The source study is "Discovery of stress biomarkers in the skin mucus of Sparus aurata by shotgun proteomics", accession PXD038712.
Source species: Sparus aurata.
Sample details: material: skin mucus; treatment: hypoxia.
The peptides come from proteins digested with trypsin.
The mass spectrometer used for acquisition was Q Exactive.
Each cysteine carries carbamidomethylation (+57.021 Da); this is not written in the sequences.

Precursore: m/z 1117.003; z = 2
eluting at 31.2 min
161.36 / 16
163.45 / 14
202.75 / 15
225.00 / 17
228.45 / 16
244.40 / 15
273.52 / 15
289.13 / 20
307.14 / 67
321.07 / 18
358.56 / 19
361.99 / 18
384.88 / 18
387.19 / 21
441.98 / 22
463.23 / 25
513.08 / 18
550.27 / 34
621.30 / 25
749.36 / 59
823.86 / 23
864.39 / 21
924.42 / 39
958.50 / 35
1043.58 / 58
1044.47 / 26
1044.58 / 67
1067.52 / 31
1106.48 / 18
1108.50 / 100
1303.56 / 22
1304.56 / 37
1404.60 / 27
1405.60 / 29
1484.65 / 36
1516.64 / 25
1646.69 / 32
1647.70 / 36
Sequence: ESGITVNQTHCAADGAASGVCK (high, 99%)
Formula: C88H145N29O35S2
Explained intensity: 48%
Backbone bonds with an ion: 11 of 21
Organism: Sparus aurata
Residues whose order the peaks leave open: E1-I4, T5-V6, N7-Q8, C11-A13, G15-A16, G19-V20, C21-K22
Fragment matches:
1108.50  precursor-NH3++
307.14  y2
749.36  y8
1484.65  b14
550.27  y5
1067.52  b10
1405.60  y14 isotope
1404.60  y14
463.23  y4
621.30  y6
823.86  y16++
1303.56  y13
387.19  b4
864.39  y9
289.13  y2-H2O